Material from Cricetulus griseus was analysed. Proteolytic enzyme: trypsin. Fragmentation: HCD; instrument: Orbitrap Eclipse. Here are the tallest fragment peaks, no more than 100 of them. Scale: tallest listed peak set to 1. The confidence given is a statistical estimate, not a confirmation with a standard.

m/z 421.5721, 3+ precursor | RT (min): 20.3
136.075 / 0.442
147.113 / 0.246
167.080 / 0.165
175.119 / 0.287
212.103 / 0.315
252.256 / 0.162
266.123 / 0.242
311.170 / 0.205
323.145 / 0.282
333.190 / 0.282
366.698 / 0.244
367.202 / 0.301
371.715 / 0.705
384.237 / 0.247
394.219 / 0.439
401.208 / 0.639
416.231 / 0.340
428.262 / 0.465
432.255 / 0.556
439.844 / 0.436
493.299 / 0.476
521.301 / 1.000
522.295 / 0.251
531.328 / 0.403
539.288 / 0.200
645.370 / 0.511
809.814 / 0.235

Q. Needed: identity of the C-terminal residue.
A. R, that is, arginine.

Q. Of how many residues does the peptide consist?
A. Peptide length = 11 residues.

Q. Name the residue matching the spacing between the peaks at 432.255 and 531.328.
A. Peak-to-peak difference 99.073; matches valine (V), residue mass 99.068.

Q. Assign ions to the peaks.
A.
ion	m/z
y1 +R	175.119
y3 +AS	333.190
y4 +V	432.255
y5 +V	531.328
y6 +N	645.370
y7²⁺ +P	371.715
b3 +RLN	384.237
b4 +H	521.301
b6²⁺ +PN	366.698
b7²⁺ +V	416.231
a4	493.299
int(PN)	212.103
int(PNV)	311.170

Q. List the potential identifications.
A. RLNHPNVVASR, 99%

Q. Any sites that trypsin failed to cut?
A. Yes, 1: after R1.

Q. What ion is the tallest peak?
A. For m/z 521.301, the assignment is b4: the first 4 residues (RLNH), charge 1+.

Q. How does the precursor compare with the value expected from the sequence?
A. The calculated m/z comes out at 421.5741, for an error of -4.6 ppm.